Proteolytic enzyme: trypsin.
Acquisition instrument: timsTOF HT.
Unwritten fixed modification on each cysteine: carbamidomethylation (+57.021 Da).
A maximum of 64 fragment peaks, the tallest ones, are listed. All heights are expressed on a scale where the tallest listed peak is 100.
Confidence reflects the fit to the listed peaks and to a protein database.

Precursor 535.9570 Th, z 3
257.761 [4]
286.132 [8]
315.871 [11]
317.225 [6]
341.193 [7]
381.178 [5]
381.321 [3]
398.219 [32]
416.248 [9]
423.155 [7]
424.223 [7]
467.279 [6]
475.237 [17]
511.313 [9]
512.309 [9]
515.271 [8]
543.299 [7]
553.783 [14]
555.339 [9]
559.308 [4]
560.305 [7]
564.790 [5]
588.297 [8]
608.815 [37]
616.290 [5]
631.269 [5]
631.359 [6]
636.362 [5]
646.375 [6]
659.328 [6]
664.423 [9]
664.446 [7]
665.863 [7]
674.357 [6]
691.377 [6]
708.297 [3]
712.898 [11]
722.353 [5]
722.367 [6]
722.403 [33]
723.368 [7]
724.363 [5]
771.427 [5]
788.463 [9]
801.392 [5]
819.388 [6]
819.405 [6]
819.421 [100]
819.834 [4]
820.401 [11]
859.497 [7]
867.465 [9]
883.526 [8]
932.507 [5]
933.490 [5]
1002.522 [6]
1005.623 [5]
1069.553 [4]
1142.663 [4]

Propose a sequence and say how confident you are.
YLIFHLPYAFHGK
ID confidence: confident

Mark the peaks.
y3 = 341.193, internal IFH = 398.219, y5 = 559.308, y10 2+ = 608.815, internal PYAFH = 616.290, a5 = 646.375, b5 = 674.357, y6 = 722.367, y7 = 819.421, y8 = 932.507, y9 = 1069.553

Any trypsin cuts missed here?
It has none.

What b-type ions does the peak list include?
b5.

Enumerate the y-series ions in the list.
y3, y5, y6, y7, y8, y9 and y10.